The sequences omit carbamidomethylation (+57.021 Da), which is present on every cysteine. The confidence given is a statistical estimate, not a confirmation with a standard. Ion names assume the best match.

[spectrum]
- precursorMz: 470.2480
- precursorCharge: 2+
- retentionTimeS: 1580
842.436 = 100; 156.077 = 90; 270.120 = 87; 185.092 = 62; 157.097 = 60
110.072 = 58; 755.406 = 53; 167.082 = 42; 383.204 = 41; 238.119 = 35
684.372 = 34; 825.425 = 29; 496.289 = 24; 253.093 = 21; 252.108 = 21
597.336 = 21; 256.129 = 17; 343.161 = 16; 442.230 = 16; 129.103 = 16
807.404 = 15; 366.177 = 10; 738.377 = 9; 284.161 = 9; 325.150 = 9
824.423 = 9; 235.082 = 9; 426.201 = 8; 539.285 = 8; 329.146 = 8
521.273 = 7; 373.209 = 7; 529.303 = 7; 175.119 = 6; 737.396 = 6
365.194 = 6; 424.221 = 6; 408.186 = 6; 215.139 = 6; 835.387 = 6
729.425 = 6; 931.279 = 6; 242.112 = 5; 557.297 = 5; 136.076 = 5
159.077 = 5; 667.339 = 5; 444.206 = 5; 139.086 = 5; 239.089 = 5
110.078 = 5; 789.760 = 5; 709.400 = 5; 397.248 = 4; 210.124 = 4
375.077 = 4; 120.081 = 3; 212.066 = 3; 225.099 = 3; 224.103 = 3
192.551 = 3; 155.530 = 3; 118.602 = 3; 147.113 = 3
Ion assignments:
156.077  y1+ +H
270.120  y2+ +N
383.204  y3+ +L
496.289  y4+ +L
597.336  y5+ +T
684.372  y6+ +S
755.406  y7+ +A
842.436  y8+ +S
185.092  b2+ +PS
256.129  b3+ +A
343.161  b4+ +S
444.206  b5+ +T
557.297  b6+ +L
252.108  y2-H2O+
253.093  y2-NH3+
365.194  y3-H2O+
366.177  y3-NH3+
667.339  y6-NH3+
737.396  y7-H2O+
738.377  y7-NH3+
824.423  y8-H2O+
167.082  b2-H2O+
238.119  b3-H2O+
325.150  b4-H2O+
426.201  b5-H2O+
539.285  b6-H2O+
157.097  a2+
159.077  internal SA
215.139  internal TL
373.209  internal ASTL
110.072  imm H
Matches: {"PSASTLLNH": "near certain, 99%"}
Mods: none
Calculated mass: 938.4821 Da
Matched intensity: 80%
Cleavages seen: 8 of 8
Species: Homo sapiens
Residues the ladder does not order: none

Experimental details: This sample is of Homo sapiens origin. Peptides were fragmented with HCD.